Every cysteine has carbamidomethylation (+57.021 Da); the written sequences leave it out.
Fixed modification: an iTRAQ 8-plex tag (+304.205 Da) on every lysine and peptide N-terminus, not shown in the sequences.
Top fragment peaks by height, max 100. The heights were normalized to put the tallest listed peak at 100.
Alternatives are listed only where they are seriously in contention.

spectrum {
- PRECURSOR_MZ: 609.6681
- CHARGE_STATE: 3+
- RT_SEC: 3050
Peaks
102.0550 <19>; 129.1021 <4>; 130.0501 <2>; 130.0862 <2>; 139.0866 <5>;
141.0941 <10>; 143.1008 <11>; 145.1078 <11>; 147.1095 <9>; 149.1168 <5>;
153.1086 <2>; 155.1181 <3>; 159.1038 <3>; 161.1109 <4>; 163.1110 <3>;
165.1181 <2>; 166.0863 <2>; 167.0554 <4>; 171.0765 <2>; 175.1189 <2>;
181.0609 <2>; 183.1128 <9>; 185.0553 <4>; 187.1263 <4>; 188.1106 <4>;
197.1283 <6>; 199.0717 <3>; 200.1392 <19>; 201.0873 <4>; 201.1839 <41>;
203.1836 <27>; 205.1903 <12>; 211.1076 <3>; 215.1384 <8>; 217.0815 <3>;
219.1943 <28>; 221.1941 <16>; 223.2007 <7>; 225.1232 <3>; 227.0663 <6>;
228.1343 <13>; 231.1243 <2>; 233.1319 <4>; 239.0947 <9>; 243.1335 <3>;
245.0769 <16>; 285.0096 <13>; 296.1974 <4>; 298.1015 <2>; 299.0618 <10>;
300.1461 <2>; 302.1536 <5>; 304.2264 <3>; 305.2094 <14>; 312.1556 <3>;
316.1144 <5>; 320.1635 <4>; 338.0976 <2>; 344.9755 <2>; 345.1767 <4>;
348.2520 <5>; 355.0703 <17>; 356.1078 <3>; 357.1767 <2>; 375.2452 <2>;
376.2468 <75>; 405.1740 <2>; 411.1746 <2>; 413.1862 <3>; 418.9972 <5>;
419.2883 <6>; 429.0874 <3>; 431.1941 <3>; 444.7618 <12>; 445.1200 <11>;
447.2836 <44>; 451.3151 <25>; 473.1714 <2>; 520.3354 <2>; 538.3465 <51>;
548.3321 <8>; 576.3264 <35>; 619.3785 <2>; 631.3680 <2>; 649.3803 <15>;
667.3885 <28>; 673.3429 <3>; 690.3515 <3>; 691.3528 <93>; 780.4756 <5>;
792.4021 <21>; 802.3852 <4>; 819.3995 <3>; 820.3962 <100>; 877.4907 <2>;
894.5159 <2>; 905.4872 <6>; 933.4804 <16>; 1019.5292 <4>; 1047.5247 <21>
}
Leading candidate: AAEDELNIESK [99%]
Modified residues: only the fixed ones
Calculated mass: 1825.9883 Da
Precursor mass error: -3.2 ppm
Explained intensity: 64%
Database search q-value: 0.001
From protein: Mitochondrial inner membrane m-AAA protease component paraplegin (Spg7, Q7TT47)
Residues: 228-238
Observed mass: 1825.982 Da
Order not shown by the fragments: none
Fragment ions: 451.3151 [y1 +K], 538.3465 [y2 +S], 667.3885 [y3 +E], 780.4756 [y4 +I], 894.5159 [y5 +N], 376.2468 [b1 +A], 447.2836 [b2 +A], 576.3264 [b3 +E], 691.3528 [b4 +D], 820.3962 [b5 +E], 933.4804 [b6 +L], 1047.5247 [b7 +N], 520.3354 [y2-18], 649.3803 [y3-18], 877.4907 [y5-17], 673.3429 [b4-18], 802.3852 [b5-18], 348.2520 [a1], 419.2883 [a2], 548.3321 [a3], 792.4021 [a5], 905.4872 [a6], 1019.5292 [a7], 199.0717 [int(ES-18)], 200.1392 [int(LN-28)], 201.0873 [int(AE)], 215.1384 [int(EL-28)], 217.0815 [int(ES)], 225.1232 [int(EL-18)], 227.0663 [int(ED-18)], 228.1343 [int(LN)], 243.1335 [int(EL)], 245.0769 [int(ED)], 298.1015 [int(AED-18)], 316.1144 [int(AED)], 357.1767 [int(ELN)], 102.0550 [immonium E], 305.2094 [whole tag]

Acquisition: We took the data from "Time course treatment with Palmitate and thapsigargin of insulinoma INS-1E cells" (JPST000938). The biological source of the sample is Rattus rattus. Conditions of this sample: material: INS-1E insulinoma cells; strain: INS-1E. enzyme=trypsin. MS2 spectra: HCD, acquired on LTQ Orbitrap Velos.